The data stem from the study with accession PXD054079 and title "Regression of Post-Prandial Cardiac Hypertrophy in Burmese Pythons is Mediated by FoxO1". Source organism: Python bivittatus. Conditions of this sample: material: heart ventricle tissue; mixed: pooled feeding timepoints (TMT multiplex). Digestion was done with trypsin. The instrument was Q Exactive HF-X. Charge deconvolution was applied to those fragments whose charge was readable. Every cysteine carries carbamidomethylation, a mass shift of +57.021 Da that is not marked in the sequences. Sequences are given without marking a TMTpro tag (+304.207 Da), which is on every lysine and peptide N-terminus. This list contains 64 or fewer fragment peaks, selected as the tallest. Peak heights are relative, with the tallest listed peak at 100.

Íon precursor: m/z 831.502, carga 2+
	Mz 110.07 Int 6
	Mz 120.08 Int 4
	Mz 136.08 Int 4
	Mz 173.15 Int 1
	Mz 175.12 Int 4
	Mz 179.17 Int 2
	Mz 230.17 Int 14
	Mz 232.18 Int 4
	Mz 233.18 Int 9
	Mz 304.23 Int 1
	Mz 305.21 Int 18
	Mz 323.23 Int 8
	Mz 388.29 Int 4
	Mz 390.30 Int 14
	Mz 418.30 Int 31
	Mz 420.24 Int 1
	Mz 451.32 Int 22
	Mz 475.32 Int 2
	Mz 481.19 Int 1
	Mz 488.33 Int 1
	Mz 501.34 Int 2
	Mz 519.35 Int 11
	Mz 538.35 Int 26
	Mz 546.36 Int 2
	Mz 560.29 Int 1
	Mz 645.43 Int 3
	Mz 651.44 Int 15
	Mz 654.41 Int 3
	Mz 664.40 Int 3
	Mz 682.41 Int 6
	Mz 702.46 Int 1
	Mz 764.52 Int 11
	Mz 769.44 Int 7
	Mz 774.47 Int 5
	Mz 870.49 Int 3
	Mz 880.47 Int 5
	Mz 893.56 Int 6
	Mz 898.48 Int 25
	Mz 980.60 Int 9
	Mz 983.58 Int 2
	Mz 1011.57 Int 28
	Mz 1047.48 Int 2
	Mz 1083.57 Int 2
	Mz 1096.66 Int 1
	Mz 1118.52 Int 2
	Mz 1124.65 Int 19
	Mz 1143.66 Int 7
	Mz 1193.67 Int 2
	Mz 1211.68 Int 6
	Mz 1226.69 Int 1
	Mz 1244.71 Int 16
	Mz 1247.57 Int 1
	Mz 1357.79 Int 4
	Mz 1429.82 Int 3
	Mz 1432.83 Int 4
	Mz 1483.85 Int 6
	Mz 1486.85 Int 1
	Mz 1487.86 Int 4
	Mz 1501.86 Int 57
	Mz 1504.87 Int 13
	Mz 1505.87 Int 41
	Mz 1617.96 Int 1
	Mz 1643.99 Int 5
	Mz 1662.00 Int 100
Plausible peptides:
1. ITYSELLSK | 99%
Modified residues: only the fixed ones
Molecular formula: C64[13C]14H130N12[15N]4O22
Theoretical neutral mass: 1660.9897 Da
Bond coverage: 8 of 8
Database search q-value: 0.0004
Protein: Propionate--CoA ligase (ACSS2, A0A9F3W016)
Species: Python bivittatus
Residues whose order the peaks leave open: none
Identified fragments:
m/z 1662.00: precursor
m/z 418.30: b1
m/z 1011.57: b6
m/z 538.35: y2
m/z 898.48: b5
m/z 451.32: y1
m/z 1124.65: b7
m/z 305.21: tag ion
m/z 1244.71: y8
m/z 651.44: y3
m/z 390.30: a1
m/z 519.35: b2
m/z 764.52: y4
m/z 980.60: y6
m/z 769.44: b4
m/z 1143.66: y7
m/z 682.41: b3
m/z 1211.68: b8
m/z 893.56: y5
m/z 880.47: b5-H2O
m/z 136.08: imm Y
m/z 664.40: b3-H2O
m/z 654.41: a3
m/z 870.49: a5
m/z 983.58: a6
m/z 1193.67: b8-H2O
m/z 501.34: b2-H2O
m/z 1096.66: a7
m/z 481.19: int(TYSE)
m/z 1226.69: y8-H2O